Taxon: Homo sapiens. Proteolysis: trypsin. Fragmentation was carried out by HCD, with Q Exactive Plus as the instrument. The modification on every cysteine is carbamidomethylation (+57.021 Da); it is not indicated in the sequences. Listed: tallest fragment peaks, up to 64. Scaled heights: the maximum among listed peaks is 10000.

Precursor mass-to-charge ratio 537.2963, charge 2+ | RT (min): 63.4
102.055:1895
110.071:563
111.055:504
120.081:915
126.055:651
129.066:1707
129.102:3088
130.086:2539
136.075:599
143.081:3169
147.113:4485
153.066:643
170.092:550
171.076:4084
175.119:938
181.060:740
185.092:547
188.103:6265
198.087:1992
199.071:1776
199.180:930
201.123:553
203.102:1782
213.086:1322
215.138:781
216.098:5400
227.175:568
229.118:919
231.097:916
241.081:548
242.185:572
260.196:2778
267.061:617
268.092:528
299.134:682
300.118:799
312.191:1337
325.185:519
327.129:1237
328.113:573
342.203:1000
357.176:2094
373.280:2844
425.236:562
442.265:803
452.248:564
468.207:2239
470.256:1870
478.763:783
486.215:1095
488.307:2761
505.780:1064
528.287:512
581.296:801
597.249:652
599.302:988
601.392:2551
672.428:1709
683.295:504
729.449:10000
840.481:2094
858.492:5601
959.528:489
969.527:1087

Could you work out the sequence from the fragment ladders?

Charge 2+ and m/z 537.2963 put the neutral mass of the precursor at 1072.578 Da.

From the C-terminus, the y series, with water plus one proton (19.018) as its origin:
y1 147.113: +128.095 = K
y2 260.196: +113.083 = L/I
y3 373.280: +113.084 = L/I
y4 488.307: +115.027 = D
y5 601.392: +113.085 = L/I
y6 672.428: +71.036 = A
y7 729.449: +57.021 = G
y8 858.492: +129.043 = E
Final y -> MH+: 215.09 = a gap that fits N + T, or Q + S (order open)

Partial sequence: [gap 215.09]EGALDLLK. L is written for L/I.

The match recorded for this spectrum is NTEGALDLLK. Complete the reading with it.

- NT: calculated 215.091, observed 215.09
The whole peptide comes to 1072.576 Da, against 1072.578 measured.

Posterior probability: 0.99
Peak annotations:
729.449	y7
188.103	a2
858.492	y8
216.098	b2
147.113	y1
129.102	y1-H2O
373.280	y3
260.196	y2
488.307	y4
601.392	y5
130.086	y1-NH3
357.176	int(GALD)
840.481	y8-H2O
198.087	b2-H2O
102.055	immonium E
203.102	int(TE-CO)
199.071	b2-NH3
672.428	y6
129.066	int(GA)
213.086	int(TE-H2O)
327.129	b3-H2O
342.203	int(LDL)
199.180	int(LL-CO)
229.118	int(LD)
231.097	int(TE)
328.113	b3-NH3
242.185	y2-H2O
227.175	int(LL)
201.123	int(LD-CO)
528.287	precursor-H2O²⁺
683.295	b7-H2O